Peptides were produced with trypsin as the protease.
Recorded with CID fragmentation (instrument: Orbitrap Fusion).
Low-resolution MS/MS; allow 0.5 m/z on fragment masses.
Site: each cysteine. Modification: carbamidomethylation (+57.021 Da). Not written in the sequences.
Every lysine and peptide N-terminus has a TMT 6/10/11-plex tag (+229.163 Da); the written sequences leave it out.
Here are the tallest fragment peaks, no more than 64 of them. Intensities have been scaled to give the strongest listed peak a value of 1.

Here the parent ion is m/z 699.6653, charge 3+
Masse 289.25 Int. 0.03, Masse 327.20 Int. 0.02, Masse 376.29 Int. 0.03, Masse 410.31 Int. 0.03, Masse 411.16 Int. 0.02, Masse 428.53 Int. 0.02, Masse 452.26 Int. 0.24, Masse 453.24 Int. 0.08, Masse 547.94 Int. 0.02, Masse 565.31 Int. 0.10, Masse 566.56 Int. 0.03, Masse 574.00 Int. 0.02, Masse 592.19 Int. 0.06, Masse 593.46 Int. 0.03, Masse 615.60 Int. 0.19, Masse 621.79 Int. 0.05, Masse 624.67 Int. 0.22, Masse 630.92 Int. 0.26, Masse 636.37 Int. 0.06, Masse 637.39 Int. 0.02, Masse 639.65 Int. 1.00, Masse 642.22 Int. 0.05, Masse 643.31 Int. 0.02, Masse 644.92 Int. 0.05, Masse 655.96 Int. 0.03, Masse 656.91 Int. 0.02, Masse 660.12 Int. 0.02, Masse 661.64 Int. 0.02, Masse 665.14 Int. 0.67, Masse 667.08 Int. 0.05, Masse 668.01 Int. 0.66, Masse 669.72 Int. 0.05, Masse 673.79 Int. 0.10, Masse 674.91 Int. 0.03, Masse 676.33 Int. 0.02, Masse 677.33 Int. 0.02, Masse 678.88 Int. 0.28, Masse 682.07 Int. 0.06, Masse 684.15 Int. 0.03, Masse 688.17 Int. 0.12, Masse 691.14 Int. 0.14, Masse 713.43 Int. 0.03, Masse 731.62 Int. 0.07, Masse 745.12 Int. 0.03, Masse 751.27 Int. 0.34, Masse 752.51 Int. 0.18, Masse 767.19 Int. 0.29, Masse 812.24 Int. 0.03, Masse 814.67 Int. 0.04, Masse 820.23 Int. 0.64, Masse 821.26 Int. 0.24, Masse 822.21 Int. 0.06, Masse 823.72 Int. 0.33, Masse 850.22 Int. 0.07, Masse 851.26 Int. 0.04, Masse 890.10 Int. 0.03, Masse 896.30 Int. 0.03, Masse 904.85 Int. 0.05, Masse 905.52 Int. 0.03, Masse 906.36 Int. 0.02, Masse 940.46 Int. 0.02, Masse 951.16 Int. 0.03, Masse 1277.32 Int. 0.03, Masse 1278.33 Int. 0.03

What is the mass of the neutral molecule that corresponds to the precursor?
Neutral mass: 2095.974 Da; formula: (m/z − 1.00728) × 3.

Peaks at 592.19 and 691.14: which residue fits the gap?
The interval measures 98.95 and matches valine (V), residue mass 99.07.

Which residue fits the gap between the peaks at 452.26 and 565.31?
Taking the difference yields 113.05, in agreement with leucine or isoleucine (L/I), residue mass 113.08.

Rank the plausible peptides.
SCDVEPNDTVDALYNR (confidence 0.99)

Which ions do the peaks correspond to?
452.26 [y3+], 565.31 [y4+], 636.37 [y5+], 751.27 [y6+], 850.22 [y7+], 639.65 [y11++], 592.19 [b3+], 691.14 [b4+], 820.23 [b5+], 624.67 [b9++], 673.79 [b10++], 767.19 [b12++], 823.72 [b13++], 904.85 [b14++], 665.14 [b10-H2O++], 615.60 [b9-H2O++ or b9-NH3++], 453.24 [y3+ M+1], 637.39 [y5+ M+1], 821.26 [b5+ M+1], 851.26 [y7+ M+1]

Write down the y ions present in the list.
y3, y4, y5, y6, y7 and y11.

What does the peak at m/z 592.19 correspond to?
The peak at m/z 592.19 comes from b3+, that is, the first 3 residues (SCD), charge 1+.

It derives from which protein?
Mitochondrial 10-formyltetrahydrofolate dehydrogenase (ALDH1L2, Q3SY69), residues 173 to 188.

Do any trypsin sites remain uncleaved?
Zero.